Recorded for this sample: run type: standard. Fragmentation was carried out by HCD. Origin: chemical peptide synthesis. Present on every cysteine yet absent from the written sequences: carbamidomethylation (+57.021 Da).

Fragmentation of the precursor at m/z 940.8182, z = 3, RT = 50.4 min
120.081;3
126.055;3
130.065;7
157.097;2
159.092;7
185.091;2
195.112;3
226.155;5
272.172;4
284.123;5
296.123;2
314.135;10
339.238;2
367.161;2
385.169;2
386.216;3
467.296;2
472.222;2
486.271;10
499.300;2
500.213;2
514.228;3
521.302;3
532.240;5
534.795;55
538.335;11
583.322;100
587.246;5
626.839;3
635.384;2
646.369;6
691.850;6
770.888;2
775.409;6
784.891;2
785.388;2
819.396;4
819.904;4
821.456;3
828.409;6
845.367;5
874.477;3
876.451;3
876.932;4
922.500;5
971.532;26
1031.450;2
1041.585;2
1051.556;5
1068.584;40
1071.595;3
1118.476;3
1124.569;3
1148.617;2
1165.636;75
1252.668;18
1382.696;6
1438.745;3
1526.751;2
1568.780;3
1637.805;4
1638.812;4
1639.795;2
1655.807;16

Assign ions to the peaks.
272.172  y2
386.216  y3
499.300  y4
646.369  y5
775.409  y6
874.477  y7
971.532  y8
486.271  y8++
1068.584  y9
534.795  y9++
1165.636  y10
583.322  y10++
1252.668  y11
626.839  y11++
1438.745  y12
876.451  y15++
226.155  b2
339.238  b3
467.296  b4
538.335  b5
635.384  b6
821.456  b8
922.500  b9
1382.696  b13
691.850  b13++
1568.780  b14
784.891  b14++
1655.807  b15
828.409  b15++
876.932  b16++
521.302  b5-NH3
1051.556  b10-H2O
1148.617  b11-H2O
1637.805  b15-H2O
819.396  b15-H2O++
819.904  b15-NH3++
157.097  int(SP-CO)
185.091  int(SP)
195.112  int(PP)
284.123  int(PGE)
296.123  int(PTD-H2O)
314.135  int(PTD)
385.169  int(PGET)
500.213  int(PTDW)
532.240  int(PGETF)
587.246  int(PTDWS)
120.081  Imm-F
159.092  Imm-W
785.388  b14++ iso1
1638.812  b15-H2O iso1

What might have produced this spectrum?
  PKIQAPGETFPTDWSPPPVEFLNPR | 99%

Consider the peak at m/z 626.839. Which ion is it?
m/z 626.839 is due to y11++, that is, the last 11 residues (SPPPVEFLNPR), charge 2+.

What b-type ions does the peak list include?
b2, b3, b4, b5, b6, b8, b9, b13, b14, b15 and b16.

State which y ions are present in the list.
y2, y3, y4, y5, y6, y7, y8, y9, y10, y11, y12 and y15.